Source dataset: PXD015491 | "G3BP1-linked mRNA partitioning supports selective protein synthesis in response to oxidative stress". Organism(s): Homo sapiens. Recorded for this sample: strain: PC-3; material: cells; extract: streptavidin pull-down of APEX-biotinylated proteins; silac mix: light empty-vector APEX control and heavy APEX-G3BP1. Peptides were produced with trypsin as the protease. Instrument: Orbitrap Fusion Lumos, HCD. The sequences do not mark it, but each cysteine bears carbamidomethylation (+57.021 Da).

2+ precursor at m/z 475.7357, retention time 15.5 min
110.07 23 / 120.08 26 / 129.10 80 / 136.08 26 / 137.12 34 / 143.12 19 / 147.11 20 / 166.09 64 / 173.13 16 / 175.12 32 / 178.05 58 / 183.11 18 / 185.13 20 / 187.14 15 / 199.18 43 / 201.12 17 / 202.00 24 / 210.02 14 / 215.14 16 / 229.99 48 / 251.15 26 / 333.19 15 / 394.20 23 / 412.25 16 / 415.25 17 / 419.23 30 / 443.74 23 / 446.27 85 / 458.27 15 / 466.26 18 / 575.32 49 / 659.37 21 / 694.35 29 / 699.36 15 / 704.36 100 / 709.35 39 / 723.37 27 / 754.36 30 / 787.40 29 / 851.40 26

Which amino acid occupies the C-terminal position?
Arginine, written R.

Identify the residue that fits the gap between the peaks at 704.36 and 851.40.
The two peaks differ by 147.04; this matches methionine (M) with oxidation, residue mass 147.04.

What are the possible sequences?
VM[Oxidation]EYINR[Label:13C(6)15N(4)] [almost certain]

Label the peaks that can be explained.
y5 (704.36); y4 (575.32); y6-CH4SO (787.40); y6 (851.40); imm(Y) (136.08); p-CH4SO 2+ (443.74); y1 (185.13); b2-CH4SO (183.11); y3 (412.25)

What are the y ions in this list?
y1, y3, y4, y5 and y6.

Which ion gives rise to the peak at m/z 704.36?
m/z 704.36 is assigned as y5, that is, the last 5 residues (EYINR), charge 1+.